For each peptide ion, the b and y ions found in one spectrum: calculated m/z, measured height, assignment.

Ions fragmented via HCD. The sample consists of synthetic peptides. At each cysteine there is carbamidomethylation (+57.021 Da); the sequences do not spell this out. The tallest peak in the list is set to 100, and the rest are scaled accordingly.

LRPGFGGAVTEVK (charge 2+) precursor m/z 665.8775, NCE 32
{147.113, 51} <y1>
{246.181, 56} <y2>
{270.192, 26} <b2>
{375.224, 5} <y3>
{378.711, 10} <b8^2>
{428.245, 5} <b9^2>
{476.271, 10} <y4>
{478.769, 16} <b10^2>
{531.285, 9} <y11^2>
{543.291, 9} <b11^2>
{592.825, 4} <b12^2>
{609.336, 4} <y12^2>
{685.378, 7} <b7>
{756.415, 25} <b8>
{760.420, 2} <y8>
{855.484, 23} <b9>
{956.531, 16} <b10>
{1061.563, 26} <y11>
{1085.574, 100} <b11>
{1184.642, 20} <b12>

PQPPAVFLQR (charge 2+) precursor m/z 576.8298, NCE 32
{175.119, 3} <y1>
{226.119, 36} <b2>
{303.178, 1} <y2>
{323.171, 1} <b3>
{415.748, 23} <y7^2>
{464.274, 100} <y8^2>
{563.330, 6} <y4>
{662.398, 5} <y5>
{733.436, 7} <y6>
{830.488, 31} <y7>
{927.541, 100} <y8>
{1055.600, 1} <y9>

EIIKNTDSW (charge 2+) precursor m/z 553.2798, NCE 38
{205.097, 100} <y1>
{243.134, 30} <b2>
{292.129, 51} <y2>
{407.156, 2} <y3>
{598.356, 7} <b5>
{622.247, 4} <y5>
{699.404, 3} <b6>
{750.342, 22} <y6>
{814.430, 5} <b7>
{863.426, 15} <y7>
{901.463, 2} <b8>

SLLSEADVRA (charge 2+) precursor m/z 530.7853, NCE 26
{201.123, 62} <b2>
{246.156, 3} <y2>
{314.207, 15} <b3>
{330.669, 1} <y6^2>
{345.224, 19} <y3>
{374.185, 1} <y7^2>
{401.239, 4} <b4>
{430.727, 17} <y8^2>
{460.251, 8} <y4>
{486.261, 1} <b9^2>
{487.269, 1} <y9^2>
{530.282, 3} <b5>
{531.289, 27} <y5>
{601.319, 1} <b6>
{660.331, 28} <y6>
{716.346, 1} <b7>
{747.363, 100} <y7>
{860.447, 66} <y8>

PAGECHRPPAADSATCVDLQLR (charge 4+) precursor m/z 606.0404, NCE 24
{169.097, 2} <b2>
{175.119, 7} <y1>
{226.119, 1} <b3>
{265.176, 2} <y4^2>
{288.203, 10} <y2>
{322.690, 3} <y5^2>
{355.161, 1} <b4>
{372.224, 6} <y6^2>
{416.262, 21} <y3>
{420.524, 2} <b12^3>
{449.535, 8} <b13^3>
{452.239, 15} <y7^2>
{473.214, 6} <b14^3>
{502.763, 10} <y8^2>
{506.897, 15} <b15^3>
{529.346, 30} <y4>
{560.240, 1} <b16^3>
{572.769, 2} <b11^2>
{593.263, 2} <b17^3>
{630.283, 10} <b12^2>
{631.605, 5} <b18^3>
{644.373, 100} <y5>
{673.799, 20} <b13^2>
{709.318, 62} <b14^2>
{743.441, 48} <y6>
{759.841, 44} <b15^2>
{808.352, 3} <b7>
{839.857, 34} <b16^2>
{885.452, 1} <y16^2>
{889.391, 4} <b17^2>
{903.472, 20} <y7>
{946.904, 11} <b18^2>
{1003.446, 1} <b19^2>
{1004.519, 4} <y8>

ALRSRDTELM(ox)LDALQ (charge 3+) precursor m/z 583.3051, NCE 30
{147.076, 89} <y1>
{185.128, 1} <b2>
{260.160, 12} <y2>
{331.198, 1} <y3>
{341.230, 1} <b3>
{350.198, 1} <b6^2>
{400.722, 1} <b7^2>
{465.244, 2} <b8^2>
{521.786, 4} <b9^2>
{584.363, 1} <b5>
{595.303, 13} <b10^2>
{651.845, 4} <b11^2>
{699.390, 4} <b6>
{709.359, 67} <b12^2>
{744.877, 100} <b13^2>
{800.437, 3} <b7>
{801.419, 86} <b14^2>

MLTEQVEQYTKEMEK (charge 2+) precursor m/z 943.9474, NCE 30
{147.113, 42} <y1>
{245.132, 47} <b2>
{276.155, 17} <y2>
{346.180, 19} <b3>
{407.196, 19} <y3>
{536.238, 20} <y4>
{603.281, 16} <b5>
{765.381, 24} <y6>
{771.361, 18} <y12^2>
{821.885, 62} <y13^2>
{878.427, 21} <y14^2>
{928.444, 47} <y7>
{1056.503, 20} <y8>
{1185.546, 100} <y9>
{1284.614, 64} <y10>

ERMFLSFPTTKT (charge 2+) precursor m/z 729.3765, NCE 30
{120.066, 3} <y1>
{248.160, 58} <y2>
{286.151, 6} <b2>
{349.208, 16} <y3>
{382.692, 2} <b6^2>
{417.191, 2} <b3>
{450.256, 2} <y4>
{456.226, 3} <b7^2>
{504.752, 3} <b8^2>
{547.309, 37} <y5>
{555.276, 2} <b9^2>
{564.260, 5} <b4>
{664.855, 9} <y11^2>
{669.847, 5} <b11^2>
{677.344, 17} <b5>
{694.377, 6} <y6>
{764.376, 28} <b6>
{781.409, 6} <y7>
{911.444, 100} <b7>
{1008.497, 2} <b8>
{1109.545, 33} <b9>
{1172.602, 2} <y10>
{1210.593, 38} <b10>
{1338.688, 1} <b11>

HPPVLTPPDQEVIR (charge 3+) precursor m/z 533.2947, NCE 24
{175.119, 1} <y1>
{235.119, 2} <b2>
{272.666, 1} <b5^2>
{288.203, 1} <y2>
{322.690, 1} <y5^2>
{323.190, 3} <b6^2>
{332.172, 1} <b3>
{371.716, 1} <b7^2>
{387.271, 2} <y3>
{428.730, 3} <y7^2>
{431.240, 3} <b4>
{477.256, 100} <y8^2>
{477.756, 42} <b9^2>
{516.314, 3} <y4>
{527.780, 2} <y9^2>
{544.324, 10} <b5>
{606.306, 1} <b11^2>
{644.373, 4} <y5>
{645.372, 23} <b6>
{730.909, 1} <y13^2>
{759.400, 4} <y6>
{856.452, 20} <y7>
{953.505, 9} <y8>
{954.504, 4} <b9>
{1054.553, 1} <y9>
{1082.563, 1} <b10>
{1211.605, 1} <b11>

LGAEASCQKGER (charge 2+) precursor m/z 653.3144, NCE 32
{171.113, 34} <b2>
{175.119, 18} <y1>
{242.150, 31} <b3>
{361.183, 32} <y3>
{371.193, 18} <b4>
{389.187, 5} <y6^2>
{432.703, 13} <y7^2>
{442.230, 7} <b5>
{468.222, 31} <y8^2>
{489.278, 13} <y4>
{532.743, 34} <y9^2>
{568.262, 45} <y10^2>
{596.772, 93} <y11^2>
{617.337, 12} <y5>
{777.367, 33} <y6>
{864.399, 100} <y7>
{935.436, 87} <y8>
{1064.479, 23} <y9>
{1131.510, 5} <b11>
{1135.516, 9} <y10>
{1192.537, 10} <y11>